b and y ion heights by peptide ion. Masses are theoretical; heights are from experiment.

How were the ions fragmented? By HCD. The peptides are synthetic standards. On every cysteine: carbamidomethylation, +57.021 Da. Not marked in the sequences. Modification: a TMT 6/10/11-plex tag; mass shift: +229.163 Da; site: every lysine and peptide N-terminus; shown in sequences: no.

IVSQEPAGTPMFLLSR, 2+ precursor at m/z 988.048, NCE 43
m/z 175.119 (29) <y1>
m/z 262.151 (10) <y2>
m/z 343.254 (100) <b1>
m/z 375.235 (8) <y3>
m/z 442.323 (46) <b2>
m/z 488.319 (6) <y4>
m/z 529.355 (27) <b3>
m/z 635.388 (5) <y5>
m/z 657.413 (22) <b4>
m/z 766.428 (1) <y6>
m/z 786.456 (37) <b5>
m/z 863.481 (15) <y7>
m/z 883.509 (2) <b6>
m/z 954.546 (4) <b7>
m/z 964.528 (1) <y8>
m/z 1011.567 (4) <b8>
m/z 1021.550 (4) <y9>
m/z 1092.587 (3) <y10>
m/z 1112.615 (5) <b9>
m/z 1189.640 (31) <y11>
m/z 1318.682 (3) <y12>
m/z 1446.741 (2) <y13>
m/z 1533.773 (6) <y14>
m/z 1632.841 (4) <y15>

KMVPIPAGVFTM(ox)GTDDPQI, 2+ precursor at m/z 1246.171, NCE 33
m/z 260.160 (7) <y2>
m/z 357.213 (63) <y3>
m/z 472.240 (10) <y4>
m/z 587.428 (20) <b1>
m/z 676.430 (24) <b9(2+)>
m/z 718.469 (25) <b2>
m/z 745.336 (7) <y7>
m/z 749.965 (18) <b10(2+)>
m/z 800.488 (14) <b11(2+)>
m/z 817.537 (83) <b3>
m/z 874.006 (6) <b12(2+)>
m/z 902.517 (7) <b13(2+)>
m/z 914.590 (5) <b4>
m/z 953.041 (6) <b14(2+)>
m/z 993.419 (5) <y9>
m/z 1010.554 (9) <b15(2+)>
m/z 1027.674 (100) <b5>
m/z 1068.068 (36) <b16(2+)>
m/z 1180.623 (6) <b18(2+)>
m/z 1195.764 (12) <b7>
m/z 1252.785 (8) <b8>
m/z 1351.854 (19) <b9>
m/z 1464.667 (6) <y14>
m/z 1498.922 (11) <b10>

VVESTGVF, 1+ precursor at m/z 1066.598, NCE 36
m/z 166.086 (1) <y1>
m/z 329.239 (100) <b1>
m/z 428.307 (54) <b2>
m/z 557.350 (68) <b3>
m/z 644.382 (38) <b4>
m/z 745.429 (20) <b5>
m/z 802.451 (48) <b6>
m/z 901.519 (11) <b7>

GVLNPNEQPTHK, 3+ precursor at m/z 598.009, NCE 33
m/z 257.171 (27) <y2(2+)>
m/z 287.192 (3) <b1>
m/z 307.695 (11) <y3(2+)>
m/z 356.221 (57) <y4(2+)>
m/z 376.276 (29) <y1>
m/z 386.260 (14) <b2>
m/z 420.250 (3) <y5(2+)>
m/z 484.772 (3) <y6(2+)>
m/z 499.344 (21) <b3>
m/z 513.335 (27) <y2>
m/z 541.793 (2) <y7(2+)>
m/z 590.320 (11) <y8(2+)>
m/z 613.387 (100) <b4>
m/z 614.382 (65) <y3>
m/z 710.440 (2) <b5>
m/z 711.435 (71) <y4>
m/z 824.483 (8) <b6>
m/z 839.494 (2) <y5>
m/z 953.525 (15) <b7>
m/z 968.536 (2) <y6>
m/z 1081.584 (10) <b8>
m/z 1082.579 (13) <y7>

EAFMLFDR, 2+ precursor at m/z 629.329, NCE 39
m/z 175.119 (100) <y1>
m/z 290.146 (5) <y2>
m/z 359.213 (27) <b1>
m/z 430.250 (21) <b2>
m/z 437.214 (4) <y3>
m/z 550.298 (5) <y4>
m/z 577.318 (43) <b3>
m/z 681.339 (6) <y5>
m/z 708.359 (45) <b4>
m/z 821.443 (21) <b5>
m/z 828.407 (5) <y6>
m/z 899.444 (13) <y7>
m/z 968.511 (3) <b6>
m/z 1083.538 (11) <b7>

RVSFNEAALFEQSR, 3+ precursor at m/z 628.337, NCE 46
m/z 175.119 (77) <y1>
m/z 193.639 (26) <b1(2+)>
m/z 243.174 (3) <b2(2+)>
m/z 262.151 (19) <y2>
m/z 286.690 (13) <b3(2+)>
m/z 360.224 (6) <b4(2+)>
m/z 386.271 (19) <b1>
m/z 390.210 (52) <y3>
m/z 417.245 (50) <b5(2+)>
m/z 461.243 (4) <y8(2+)>
m/z 481.766 (100) <b6(2+)>
m/z 485.340 (3) <b2>
m/z 517.285 (68) <b7(2+)>
m/z 519.252 (36) <y4>
m/z 552.804 (37) <b8(2+)>
m/z 572.372 (8) <b3>
m/z 609.346 (8) <b9(2+)>
m/z 666.321 (60) <y5>
m/z 719.440 (12) <b4>
m/z 779.405 (26) <y6>
m/z 833.483 (25) <b5>
m/z 850.442 (28) <y7>
m/z 921.479 (14) <y8>
m/z 962.526 (26) <b6>
m/z 1033.563 (14) <b7>
m/z 1050.521 (4) <y9>
m/z 1104.600 (12) <b8>
m/z 1164.564 (2) <y10>
m/z 1217.684 (2) <b9>

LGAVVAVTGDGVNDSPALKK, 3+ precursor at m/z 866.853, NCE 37
m/z 343.254 (25) <b1>
m/z 367.270 (5) <y2(2+)>
m/z 376.276 (29) <y1>
m/z 400.276 (16) <b2>
m/z 423.812 (8) <y3(2+)>
m/z 459.331 (2) <y4(2+)>
m/z 471.313 (45) <b3>
m/z 507.857 (43) <y5(2+)>
m/z 551.373 (100) <y6(2+)>
m/z 570.381 (57) <b4>
m/z 608.887 (6) <y7(2+)>
m/z 665.908 (12) <y8(2+)>
m/z 669.450 (46) <b5>
m/z 715.443 (3) <y9(2+)>
m/z 733.534 (12) <y2>
m/z 740.487 (49) <b6>
m/z 743.953 (25) <y10(2+)>
m/z 801.467 (2) <y11(2+)>
m/z 829.978 (4) <y12(2+)>
m/z 839.555 (25) <b7>
m/z 846.618 (6) <y3>
m/z 880.501 (8) <y13(2+)>
m/z 917.655 (4) <y4>
m/z 930.036 (4) <y14(2+)>
m/z 940.603 (7) <b8>
m/z 965.554 (5) <y15(2+)>
m/z 997.624 (1) <b9>
m/z 1014.708 (19) <y5>
m/z 1015.088 (3) <y16(2+)>
m/z 1064.623 (1) <y17(2+)>
m/z 1101.740 (10) <y6>
m/z 1112.141 (1) <b19(2+)>
m/z 1112.651 (12) <b10>
m/z 1128.652 (2) <y19(2+)>
m/z 1169.673 (5) <b11>
m/z 1216.767 (4) <y7>
m/z 1268.741 (2) <b12>
m/z 1330.809 (6) <y8>
m/z 1497.811 (2) <b14>

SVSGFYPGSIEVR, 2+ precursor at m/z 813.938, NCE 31
m/z 175.119 (44) <y1>
m/z 274.187 (100) <y2>
m/z 317.202 (43) <b1>
m/z 403.230 (5) <y3>
m/z 416.271 (40) <b2>
m/z 503.303 (23) <b3>
m/z 516.314 (3) <y4>
m/z 560.324 (17) <b4>
m/z 603.346 (3) <y5>
m/z 660.367 (4) <y6>
m/z 707.393 (46) <b5>
m/z 757.420 (43) <y7>
m/z 870.456 (74) <b6>
m/z 920.484 (14) <y8>
m/z 967.509 (2) <b7>
m/z 1024.530 (3) <b8>
m/z 1067.552 (6) <y9>
m/z 1111.562 (8) <b9>
m/z 1124.573 (11) <y10>
m/z 1211.605 (22) <y11>
m/z 1224.646 (5) <b10>
m/z 1310.674 (8) <y12>
m/z 1353.689 (14) <b11>
m/z 1452.757 (4) <b12>

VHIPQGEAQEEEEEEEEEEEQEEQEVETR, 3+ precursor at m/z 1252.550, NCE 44
m/z 175.119 (12) <y1>
m/z 276.167 (21) <y2>
m/z 290.194 (2) <b3(2+)>
m/z 329.239 (37) <b1>
m/z 338.721 (1) <b4(2+)>
m/z 402.750 (4) <b5(2+)>
m/z 405.209 (6) <y3>
m/z 431.261 (4) <b6(2+)>
m/z 466.298 (100) <b2>
m/z 495.782 (8) <b7(2+)>
m/z 504.278 (9) <y4>
m/z 531.301 (6) <b8(2+)>
m/z 579.382 (60) <b3>
m/z 595.330 (3) <b9(2+)>
m/z 633.320 (5) <y5>
m/z 659.851 (2) <b10(2+)>
m/z 676.434 (1) <b4>
m/z 724.373 (1) <b11(2+)>
m/z 761.379 (6) <y6>
m/z 788.894 (1) <b12(2+)>
m/z 804.493 (4) <b5>
m/z 861.514 (2) <b6>
m/z 890.421 (7) <y7>
m/z 990.557 (5) <b7>
m/z 1019.464 (5) <y8>
m/z 1061.594 (4) <b8>
m/z 1147.523 (4) <y9>
m/z 1189.653 (1) <b9>
m/z 1276.565 (4) <y10>
m/z 1405.608 (3) <y11>
m/z 1534.650 (2) <y12>

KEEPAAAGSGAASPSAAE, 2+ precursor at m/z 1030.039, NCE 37
m/z 148.060 (10) <y1>
m/z 219.098 (12) <y2>
m/z 290.135 (6) <y3>
m/z 377.167 (5) <y4>
m/z 474.219 (55) <y5>
m/z 561.251 (9) <y6>
m/z 587.428 (19) <b1>
m/z 650.369 (32) <b9(2+)>
m/z 678.880 (95) <b10(2+)>
m/z 714.398 (100) <b11(2+)>
m/z 716.471 (24) <b2>
m/z 749.917 (59) <b12(2+)>
m/z 793.433 (31) <b13(2+)>
m/z 845.513 (42) <b3>
m/z 885.475 (4) <b15(2+)>
m/z 920.994 (1) <b16(2+)>
m/z 942.566 (4) <b4>
m/z 1013.603 (17) <b5>
m/z 1084.640 (22) <b6>
m/z 1155.677 (15) <b7>
m/z 1212.699 (7) <b8>
m/z 1299.731 (5) <b9>
m/z 1356.752 (6) <b10>
m/z 1427.789 (12) <b11>
m/z 1498.827 (7) <b12>
m/z 1585.859 (5) <b13>

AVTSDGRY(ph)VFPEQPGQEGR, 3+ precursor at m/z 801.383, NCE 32
m/z 175.119 (18) <y1>
m/z 232.140 (31) <y2>
m/z 301.207 (15) <b1>
m/z 361.183 (3) <y3>
m/z 400.276 (16) <b2>
m/z 458.756 (9) <b7(2+)>
m/z 499.239 (6) <y9(2+)>
m/z 501.323 (4) <b3>
m/z 580.271 (12) <b8(2+)>
m/z 588.355 (4) <b4>
m/z 629.805 (20) <b9(2+)>
m/z 643.316 (39) <y6>
m/z 703.382 (100) <b5>
m/z 771.374 (25) <y7>
m/z 816.387 (19) <b12(2+)>
m/z 850.383 (66) <y14(2+)>
m/z 880.416 (25) <b13(2+)>
m/z 900.417 (6) <y8>
m/z 997.470 (38) <y9>
m/z 1086.004 (6) <b17(2+)>
m/z 1114.515 (11) <b18(2+)>
m/z 1144.538 (7) <y10>